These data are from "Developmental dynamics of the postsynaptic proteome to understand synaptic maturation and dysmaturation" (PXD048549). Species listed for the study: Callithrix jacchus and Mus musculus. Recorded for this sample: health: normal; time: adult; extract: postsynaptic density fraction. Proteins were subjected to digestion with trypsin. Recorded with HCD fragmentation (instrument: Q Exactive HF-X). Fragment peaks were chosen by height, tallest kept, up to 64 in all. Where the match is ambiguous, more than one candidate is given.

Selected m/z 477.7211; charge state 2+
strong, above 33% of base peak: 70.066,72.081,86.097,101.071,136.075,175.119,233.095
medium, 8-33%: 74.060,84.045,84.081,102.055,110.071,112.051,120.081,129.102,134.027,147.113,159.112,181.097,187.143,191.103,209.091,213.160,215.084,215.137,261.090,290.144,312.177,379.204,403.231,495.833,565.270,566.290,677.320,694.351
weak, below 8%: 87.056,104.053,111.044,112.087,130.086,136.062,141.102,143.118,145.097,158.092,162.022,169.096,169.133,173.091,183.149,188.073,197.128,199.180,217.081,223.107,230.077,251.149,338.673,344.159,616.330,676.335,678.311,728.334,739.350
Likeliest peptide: C(cm)VQYLDR (0.99)
PTMs: carboxymethylation on C1
Chemical formula: C40H63N11O14S
Error: -0.0 ppm
Order taken from the database: C1-V2
Peak labels: 72.08 = immonium V | 84.05 = immonium Q-NH3 | 86.10 = immonium L/I | 101.07 = immonium Q | 112.09 = immonium R-NH3 | 134.03 = a1 | 136.08 = immonium Y | 158.09 = y1-NH3 | 175.12 = y1 | 233.10 = a2 | 261.09 = b2 | 290.14 = y2 | 338.67 = y5-H2O++ | 403.23 = y3 | 566.29 = y4 | 676.34 = y5-H2O | 677.32 = y5-NH3 | 694.35 = y5